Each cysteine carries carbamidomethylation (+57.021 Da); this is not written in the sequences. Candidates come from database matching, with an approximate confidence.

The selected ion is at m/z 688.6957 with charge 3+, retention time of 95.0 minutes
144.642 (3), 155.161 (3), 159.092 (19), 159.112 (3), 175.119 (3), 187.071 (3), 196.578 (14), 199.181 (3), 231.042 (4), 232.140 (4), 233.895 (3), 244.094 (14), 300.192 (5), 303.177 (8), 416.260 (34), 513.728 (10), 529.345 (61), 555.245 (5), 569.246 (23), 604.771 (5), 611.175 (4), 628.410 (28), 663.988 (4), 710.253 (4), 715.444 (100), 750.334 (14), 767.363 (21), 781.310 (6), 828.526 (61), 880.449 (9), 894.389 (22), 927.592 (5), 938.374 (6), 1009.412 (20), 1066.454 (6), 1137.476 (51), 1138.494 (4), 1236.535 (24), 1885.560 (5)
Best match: AGADEEHAIDQVLSVIIAGR
Match confidence: 0.99
Modified residues: none
Molecular formula: C88H146N26O31
Calculated mass: 2063.0647 Da
Precursor mass error: +0.3 ppm
Share of listed intensity explained: 76%
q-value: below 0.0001
From protein: Uncharacterized protein (SMACR_05475, A0A8S8ZG56)
Position in protein: 279-298
Taxon: Sordaria macrospora
Precursor neutral mass: 2063.065 Da
Order not shown by the fragments: A1-A8
Fragment ions: y1 +R (175.119); y2 +G (232.140); y3 +A (303.177); y4 +I (416.260); y5 +I (529.345); y6 +V (628.410); y7 +S (715.444); y8 +L (828.526); y9 +V (927.592); b8 (781.310); b9 +I (894.389); b10 +D (1009.412); b11 +Q (1137.476); b11++ (569.246); b12 +V (1236.535); int AD (187.071); int DQ (244.094); int VLS (300.192)

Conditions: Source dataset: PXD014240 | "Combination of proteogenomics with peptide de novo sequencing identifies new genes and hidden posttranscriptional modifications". Species: Sordaria macrospora. Sample details: strain: R19027 (wild type); genotype: wild type; genome: PRJNA391581; material: mycelium; time: 7 days; medium: BMM liquid medium; method: trypsin digestion, pH 8. The peptides come from proteins digested with trypsin.